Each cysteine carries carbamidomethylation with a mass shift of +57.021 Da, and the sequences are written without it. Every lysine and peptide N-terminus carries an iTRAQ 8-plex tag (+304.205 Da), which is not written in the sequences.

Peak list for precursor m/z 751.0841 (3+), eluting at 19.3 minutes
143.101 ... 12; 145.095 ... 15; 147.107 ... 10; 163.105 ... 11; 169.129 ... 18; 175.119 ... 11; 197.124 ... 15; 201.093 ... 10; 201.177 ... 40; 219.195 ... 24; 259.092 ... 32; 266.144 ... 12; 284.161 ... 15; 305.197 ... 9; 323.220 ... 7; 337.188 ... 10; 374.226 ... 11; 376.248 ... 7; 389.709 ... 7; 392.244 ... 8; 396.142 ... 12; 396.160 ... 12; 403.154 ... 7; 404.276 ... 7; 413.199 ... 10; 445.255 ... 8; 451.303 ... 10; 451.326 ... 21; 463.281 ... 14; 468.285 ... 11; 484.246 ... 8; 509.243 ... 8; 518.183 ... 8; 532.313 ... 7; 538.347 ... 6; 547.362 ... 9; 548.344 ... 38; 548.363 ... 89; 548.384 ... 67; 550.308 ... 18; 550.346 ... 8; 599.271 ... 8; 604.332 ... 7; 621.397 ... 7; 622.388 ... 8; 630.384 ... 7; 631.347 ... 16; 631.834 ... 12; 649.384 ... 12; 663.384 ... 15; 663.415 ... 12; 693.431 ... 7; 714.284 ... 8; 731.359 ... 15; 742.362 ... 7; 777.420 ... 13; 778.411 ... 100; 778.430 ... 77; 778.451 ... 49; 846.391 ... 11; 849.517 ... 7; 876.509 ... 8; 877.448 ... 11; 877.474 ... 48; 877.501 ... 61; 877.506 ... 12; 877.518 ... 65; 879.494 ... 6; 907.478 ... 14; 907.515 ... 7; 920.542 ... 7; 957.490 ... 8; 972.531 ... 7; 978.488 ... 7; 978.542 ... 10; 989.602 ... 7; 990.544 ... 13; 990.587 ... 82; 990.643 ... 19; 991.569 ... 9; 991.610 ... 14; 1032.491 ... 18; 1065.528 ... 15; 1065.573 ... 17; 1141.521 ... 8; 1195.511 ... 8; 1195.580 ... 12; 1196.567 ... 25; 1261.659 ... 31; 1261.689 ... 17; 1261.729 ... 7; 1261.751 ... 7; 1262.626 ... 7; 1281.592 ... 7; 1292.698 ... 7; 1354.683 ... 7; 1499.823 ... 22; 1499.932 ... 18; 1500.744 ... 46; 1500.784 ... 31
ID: SASVEVIPVSAEDDPK
Posterior probability: 99%
Modified residues: only the fixed ones | Chemical formula: C84[13C]14H163N23[15N]2O34 | Precursor mass error: +4.4 ppm | Intensity explained: 27% | Measured neutral mass: 2250.230 Da | Residues whose order the peaks leave open: P8-V9
Annotation:
451.33	y1
548.36	y2
389.71	y4^2+
907.48	y5
978.49	y6
1065.53	y7
1261.66	y9
392.24	b1
463.28	b2
550.31	b3
649.38	b4
778.43	b5
877.50	b6
990.59	b7
532.31	b3-H2O
284.16	PVS internal
599.27	PVSAED internal

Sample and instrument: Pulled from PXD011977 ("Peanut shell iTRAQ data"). The sample originates from Arachis hypogaea. Conditions of this sample: run type: fraction series; material: shell; extract: high-pH reversed-phase peptide fraction; itraq channels: mixed treatment conditions. For digestion, trypsin was used. Run on TripleTOF 5600.